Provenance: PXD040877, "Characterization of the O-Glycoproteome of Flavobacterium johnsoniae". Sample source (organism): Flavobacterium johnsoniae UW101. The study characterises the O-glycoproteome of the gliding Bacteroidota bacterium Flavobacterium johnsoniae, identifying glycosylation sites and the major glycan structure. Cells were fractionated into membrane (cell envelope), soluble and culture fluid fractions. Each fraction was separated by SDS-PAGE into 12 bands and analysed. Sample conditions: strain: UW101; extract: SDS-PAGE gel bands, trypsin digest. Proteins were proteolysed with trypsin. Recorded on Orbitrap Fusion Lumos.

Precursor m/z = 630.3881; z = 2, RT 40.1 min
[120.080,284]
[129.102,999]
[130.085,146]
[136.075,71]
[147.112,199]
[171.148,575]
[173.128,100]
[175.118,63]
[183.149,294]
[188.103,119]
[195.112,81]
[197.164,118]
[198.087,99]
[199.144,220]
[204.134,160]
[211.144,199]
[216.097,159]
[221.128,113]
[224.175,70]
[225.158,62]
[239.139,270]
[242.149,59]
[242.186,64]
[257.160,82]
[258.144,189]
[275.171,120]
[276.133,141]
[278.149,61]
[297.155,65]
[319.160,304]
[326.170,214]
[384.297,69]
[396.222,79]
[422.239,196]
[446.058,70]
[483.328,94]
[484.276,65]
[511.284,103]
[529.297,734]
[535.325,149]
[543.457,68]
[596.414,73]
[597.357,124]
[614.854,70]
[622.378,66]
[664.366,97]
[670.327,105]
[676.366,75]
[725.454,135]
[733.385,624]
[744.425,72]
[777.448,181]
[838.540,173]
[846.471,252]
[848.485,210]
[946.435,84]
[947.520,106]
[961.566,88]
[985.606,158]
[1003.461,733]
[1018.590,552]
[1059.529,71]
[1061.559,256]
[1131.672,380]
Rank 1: KLGLAIELFQK
Estimated probability: 99%
Other possibilities: nothing close
Molecular formula: C60H102N14O15
Monoisotopic mass: 1258.7649 Da
Precursor mass error: -2.6 ppm
Share of listed intensity explained: 40%
Species: Flavobacterium johnsoniae
Observed mass: 1258.762 Da
Stretches of unproven order: none
Ion assignments: 120.080 [immonium F]; 129.102 [y1-H2O]; 130.085 [y1-NH3]; 147.112 [y1]; 224.175 [b2-H2O]; 225.158 [b2-NH3]; 242.149 [internal-GLA]; 242.186 [b2]; 257.160 [y2-H2O]; 258.144 [y2-NH3]; 275.171 [y2]; 422.239 [y3]; 483.328 [b5]; 535.325 [y4]; 596.414 [b6]; 664.366 [y5]; 725.454 [b7]; 777.448 [y6]; 838.540 [b8]; 848.485 [y7]; 961.566 [y8]; 985.606 [b9]; 1018.590 [y9]; 1131.672 [y10]
Likely co-fragmented peptide: VVNTLGFPIDGK (2+), giving 199.144 [b2]; 204.134 [y2]; 319.160 [y3]; 529.297 [y5]; 676.366 [y6]; 733.385 [y7]; 846.471 [y8]; 947.520 [y9]; 1061.559 [y10]